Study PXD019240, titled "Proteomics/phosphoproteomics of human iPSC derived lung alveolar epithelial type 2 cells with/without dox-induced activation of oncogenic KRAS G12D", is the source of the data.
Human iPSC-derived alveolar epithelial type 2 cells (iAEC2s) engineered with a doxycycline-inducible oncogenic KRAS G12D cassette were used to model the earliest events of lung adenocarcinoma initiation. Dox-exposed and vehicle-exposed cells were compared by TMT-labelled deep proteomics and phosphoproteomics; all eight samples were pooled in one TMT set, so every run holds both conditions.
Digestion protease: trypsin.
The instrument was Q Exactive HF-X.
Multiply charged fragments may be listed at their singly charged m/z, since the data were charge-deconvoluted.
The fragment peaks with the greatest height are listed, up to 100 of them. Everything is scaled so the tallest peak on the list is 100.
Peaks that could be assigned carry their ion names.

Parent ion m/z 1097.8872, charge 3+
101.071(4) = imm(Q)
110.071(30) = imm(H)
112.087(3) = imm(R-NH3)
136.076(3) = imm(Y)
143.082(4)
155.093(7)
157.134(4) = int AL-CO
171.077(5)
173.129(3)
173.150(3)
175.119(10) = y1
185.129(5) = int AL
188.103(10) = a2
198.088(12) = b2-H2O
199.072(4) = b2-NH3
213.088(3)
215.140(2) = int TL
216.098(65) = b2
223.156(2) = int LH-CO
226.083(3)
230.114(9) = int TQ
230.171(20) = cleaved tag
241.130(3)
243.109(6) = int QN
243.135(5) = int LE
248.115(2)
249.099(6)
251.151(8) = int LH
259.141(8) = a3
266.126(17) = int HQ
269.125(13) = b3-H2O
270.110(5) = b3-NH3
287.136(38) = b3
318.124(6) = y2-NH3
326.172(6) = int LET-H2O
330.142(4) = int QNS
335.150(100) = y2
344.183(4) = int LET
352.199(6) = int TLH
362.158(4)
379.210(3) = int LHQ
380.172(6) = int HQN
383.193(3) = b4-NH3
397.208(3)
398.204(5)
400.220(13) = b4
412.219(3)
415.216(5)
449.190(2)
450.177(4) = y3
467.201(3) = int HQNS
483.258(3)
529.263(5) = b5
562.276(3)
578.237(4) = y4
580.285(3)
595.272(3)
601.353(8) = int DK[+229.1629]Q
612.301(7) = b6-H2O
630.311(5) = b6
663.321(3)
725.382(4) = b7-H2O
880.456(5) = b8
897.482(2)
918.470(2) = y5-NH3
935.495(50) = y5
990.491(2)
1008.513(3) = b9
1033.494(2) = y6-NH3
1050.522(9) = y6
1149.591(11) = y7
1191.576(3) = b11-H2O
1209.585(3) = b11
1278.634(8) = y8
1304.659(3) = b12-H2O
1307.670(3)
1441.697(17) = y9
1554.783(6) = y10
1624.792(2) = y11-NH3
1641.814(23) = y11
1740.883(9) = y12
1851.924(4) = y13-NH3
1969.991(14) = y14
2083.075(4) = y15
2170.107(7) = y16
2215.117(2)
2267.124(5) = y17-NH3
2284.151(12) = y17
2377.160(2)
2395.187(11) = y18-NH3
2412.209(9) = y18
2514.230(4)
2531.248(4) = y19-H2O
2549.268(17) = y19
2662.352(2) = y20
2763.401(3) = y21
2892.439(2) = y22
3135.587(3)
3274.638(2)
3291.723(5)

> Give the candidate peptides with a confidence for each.
* NTALETLHQNSITQVSIYEVDK[+229.1629]QDC[+57.0215]R: 0.99

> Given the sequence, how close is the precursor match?
Calculated m/z: 1097.8874; error: -0.2 ppm.

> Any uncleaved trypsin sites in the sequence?
1 missed, following K22.

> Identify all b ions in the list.
b2, b3, b4, b5, b6, b8, b9 and b11.

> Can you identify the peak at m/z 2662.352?
That peak, m/z 2662.352, is y20: the last 20 residues (LHQNSITQVSIYEVDKQDCR), charge 1+.